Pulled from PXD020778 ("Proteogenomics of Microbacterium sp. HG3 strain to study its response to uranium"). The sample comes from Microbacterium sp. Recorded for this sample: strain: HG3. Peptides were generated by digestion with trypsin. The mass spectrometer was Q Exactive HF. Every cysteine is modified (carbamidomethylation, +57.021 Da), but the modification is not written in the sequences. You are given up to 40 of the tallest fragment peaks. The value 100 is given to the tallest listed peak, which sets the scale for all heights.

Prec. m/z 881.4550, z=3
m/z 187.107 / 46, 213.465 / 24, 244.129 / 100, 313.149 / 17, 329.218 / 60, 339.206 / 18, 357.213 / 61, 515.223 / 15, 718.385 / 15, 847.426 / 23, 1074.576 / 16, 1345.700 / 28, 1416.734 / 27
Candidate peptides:
- SVGIIANQPSQMAGTLNIEAGEKASR - 90%
Mods: none | Formula: C110H188N34O39S | Error: -2.3 ppm | Matched intensity: 88% | Cleavages seen: 7 of 25 | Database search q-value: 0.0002 | Precursor neutral mass: 2641.343 Da
Assigned peaks: 244.13: b3, 357.21: b4, 329.22: a4, 187.11: b2, 1345.70: y13, 1416.73: y14, 847.43: y8, 339.21: b4-18, 313.15: internal QPS, 718.39: y7